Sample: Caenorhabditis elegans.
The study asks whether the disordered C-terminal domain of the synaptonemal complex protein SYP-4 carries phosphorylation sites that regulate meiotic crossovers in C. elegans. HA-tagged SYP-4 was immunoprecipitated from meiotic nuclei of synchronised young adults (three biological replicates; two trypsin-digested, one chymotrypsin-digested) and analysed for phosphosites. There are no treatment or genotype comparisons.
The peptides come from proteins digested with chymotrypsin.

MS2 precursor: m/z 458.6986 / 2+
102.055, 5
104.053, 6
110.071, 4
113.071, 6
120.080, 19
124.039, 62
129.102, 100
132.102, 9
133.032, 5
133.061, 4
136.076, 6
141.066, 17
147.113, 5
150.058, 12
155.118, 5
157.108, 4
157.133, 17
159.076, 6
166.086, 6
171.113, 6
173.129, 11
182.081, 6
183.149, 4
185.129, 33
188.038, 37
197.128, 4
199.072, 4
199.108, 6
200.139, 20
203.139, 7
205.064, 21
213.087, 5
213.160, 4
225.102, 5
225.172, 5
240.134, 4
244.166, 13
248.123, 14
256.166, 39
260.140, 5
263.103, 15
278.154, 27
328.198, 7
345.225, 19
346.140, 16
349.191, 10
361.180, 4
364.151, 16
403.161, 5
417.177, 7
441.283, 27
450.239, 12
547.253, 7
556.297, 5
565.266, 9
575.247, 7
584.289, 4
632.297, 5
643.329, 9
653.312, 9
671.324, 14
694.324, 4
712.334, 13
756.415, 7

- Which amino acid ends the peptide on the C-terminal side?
  Residue: methionine (M).

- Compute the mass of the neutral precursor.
  Applying (m/z − 1.00728) × 2 yields 915.383 Da.

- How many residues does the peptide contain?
  8 residues long.

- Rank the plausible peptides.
  GM(ox)FDTAKM, 0.99

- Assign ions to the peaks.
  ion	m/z
imm M	104.053
imm F	120.080
b2-64	141.066
y1	150.058
b2	205.064
y2	278.154
y3	349.191
b4-64	403.161
y4	450.239
y5-18	547.253
y5	565.266
b6-64	575.247
y6-18	694.324
y6	712.334